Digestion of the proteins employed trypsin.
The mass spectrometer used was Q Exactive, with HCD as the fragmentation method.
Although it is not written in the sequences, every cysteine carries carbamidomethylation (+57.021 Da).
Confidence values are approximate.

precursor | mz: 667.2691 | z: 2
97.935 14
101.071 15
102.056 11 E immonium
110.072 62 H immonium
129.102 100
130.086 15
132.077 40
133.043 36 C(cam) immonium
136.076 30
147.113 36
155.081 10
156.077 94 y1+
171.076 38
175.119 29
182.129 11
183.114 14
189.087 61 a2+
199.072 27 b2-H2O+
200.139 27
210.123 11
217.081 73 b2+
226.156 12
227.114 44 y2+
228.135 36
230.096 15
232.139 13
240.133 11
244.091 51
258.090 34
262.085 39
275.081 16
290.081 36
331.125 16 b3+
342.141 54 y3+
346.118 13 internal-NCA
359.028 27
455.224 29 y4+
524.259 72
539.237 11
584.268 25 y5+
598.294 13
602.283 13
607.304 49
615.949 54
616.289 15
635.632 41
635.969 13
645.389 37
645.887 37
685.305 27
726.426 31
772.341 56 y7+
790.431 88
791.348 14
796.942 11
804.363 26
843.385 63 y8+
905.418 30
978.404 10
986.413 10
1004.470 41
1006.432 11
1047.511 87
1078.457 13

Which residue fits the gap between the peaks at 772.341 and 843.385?
Observed difference: 71.044. Matching residue: alanine (A). Residue mass: 71.037.

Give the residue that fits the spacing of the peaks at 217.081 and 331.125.
Spacing 114.044 -> asparagine (N), residue mass 114.043.

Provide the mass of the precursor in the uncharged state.
The neutral mass is 1332.524 Da, from (m/z − 1.00728) × 2.

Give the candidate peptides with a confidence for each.
SENCASTEIDAH (confident, 99%)

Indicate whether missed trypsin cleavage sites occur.
None were missed.

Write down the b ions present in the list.
b2 and b3.